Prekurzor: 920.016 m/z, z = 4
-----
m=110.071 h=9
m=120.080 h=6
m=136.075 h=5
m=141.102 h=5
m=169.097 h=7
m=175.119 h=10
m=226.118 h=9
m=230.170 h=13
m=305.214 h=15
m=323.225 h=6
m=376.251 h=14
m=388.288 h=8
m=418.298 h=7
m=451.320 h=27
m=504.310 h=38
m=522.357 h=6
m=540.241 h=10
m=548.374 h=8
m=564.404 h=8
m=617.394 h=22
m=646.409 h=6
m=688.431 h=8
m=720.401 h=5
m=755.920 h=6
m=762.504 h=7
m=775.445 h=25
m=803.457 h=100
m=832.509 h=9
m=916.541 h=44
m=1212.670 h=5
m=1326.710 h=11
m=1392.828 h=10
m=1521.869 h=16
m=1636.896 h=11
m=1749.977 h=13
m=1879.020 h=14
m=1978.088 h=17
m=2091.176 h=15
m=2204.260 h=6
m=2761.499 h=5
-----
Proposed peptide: [+304.2071]-AQIADLPAGSSGTILVELDEGQK[+304.2071]PYLVQR, 99%
Intensity explained: 72%
Bonds covered: 16 of 28
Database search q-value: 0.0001
Observed mass: 3676.035 Da
Labelled peaks:
-----
m=110.071 h=9 = unassigned
m=120.080 h=6 = unassigned
m=136.075 h=5 = immonium Y
m=141.102 h=5 = int. PA-CO
m=169.097 h=7 = int. PA
m=175.119 h=10 = y1
m=226.118 h=9 = int. PAG
m=230.170 h=13 = unassigned
m=305.214 h=15 = whole tag
m=323.225 h=6 = unassigned
m=376.251 h=14 = b1
m=388.288 h=8 = unassigned
m=418.298 h=7 = unassigned
m=451.320 h=27 = unassigned
m=504.310 h=38 = b2
m=522.357 h=6 = unassigned
m=540.241 h=10 = unassigned
m=548.374 h=8 = unassigned
m=564.404 h=8 = unassigned
m=617.394 h=22 = b3
m=646.409 h=6 = unassigned
m=688.431 h=8 = b4
m=720.401 h=5 = unassigned
m=755.920 h=6 = unassigned
m=762.504 h=7 = unassigned
m=775.445 h=25 = y6
m=803.457 h=100 = b5
m=832.509 h=9 = unassigned
m=916.541 h=44 = b6
m=1212.670 h=5 = unassigned
m=1326.710 h=11 = unassigned
m=1392.828 h=10 = y9
m=1521.869 h=16 = y10
m=1636.896 h=11 = y11
m=1749.977 h=13 = y12
m=1879.020 h=14 = y13
m=1978.088 h=17 = y14
m=2091.176 h=15 = y15
m=2204.260 h=6 = y16
m=2761.499 h=5 = y23
-----

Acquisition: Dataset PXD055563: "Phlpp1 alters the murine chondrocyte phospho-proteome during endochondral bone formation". The sample was taken from Mus musculus. The digesting enzyme was trypsin. Instrument used: Orbitrap Fusion Lumos.